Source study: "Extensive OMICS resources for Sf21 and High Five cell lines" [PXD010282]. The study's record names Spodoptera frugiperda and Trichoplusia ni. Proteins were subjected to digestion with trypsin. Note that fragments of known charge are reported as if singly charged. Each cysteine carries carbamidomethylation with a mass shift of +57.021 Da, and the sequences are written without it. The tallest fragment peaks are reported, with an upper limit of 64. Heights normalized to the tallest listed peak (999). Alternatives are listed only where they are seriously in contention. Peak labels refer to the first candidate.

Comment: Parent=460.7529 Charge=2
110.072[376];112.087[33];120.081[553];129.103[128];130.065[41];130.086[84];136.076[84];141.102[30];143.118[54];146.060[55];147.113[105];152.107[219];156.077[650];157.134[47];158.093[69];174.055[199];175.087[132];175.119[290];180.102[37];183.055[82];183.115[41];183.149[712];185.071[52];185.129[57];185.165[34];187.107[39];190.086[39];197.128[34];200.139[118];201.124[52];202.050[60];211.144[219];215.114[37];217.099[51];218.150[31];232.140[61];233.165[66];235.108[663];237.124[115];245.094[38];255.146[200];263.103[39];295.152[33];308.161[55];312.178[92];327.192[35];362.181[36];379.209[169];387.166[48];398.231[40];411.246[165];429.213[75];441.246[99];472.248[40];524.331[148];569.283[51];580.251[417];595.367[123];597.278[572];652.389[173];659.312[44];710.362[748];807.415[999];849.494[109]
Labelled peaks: imm. R-NH3 (112.087) | imm. F (120.081) | y1-NH3 (158.093) | y1 (175.119) | a2 (183.149) | b2 (211.144) | y2-NH3 (215.114) | y2 (232.140) | y3-NH3 (362.181) | y3 (379.209) | int(PIW[+31.9898]) (429.213) | y4-NH3 (580.251) | y4 (597.278) | y5 (710.362) | y6 (807.415)
Best match: LPIW[+31.9898]FGR
Est. probability: 0.90
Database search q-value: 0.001 | Protein: SFRICE_000865 (LOC118272647, A0A2H1VNZ9) | Residues: 329-335 | Precursor neutral mass: 919.491 Da | Order taken from the database: none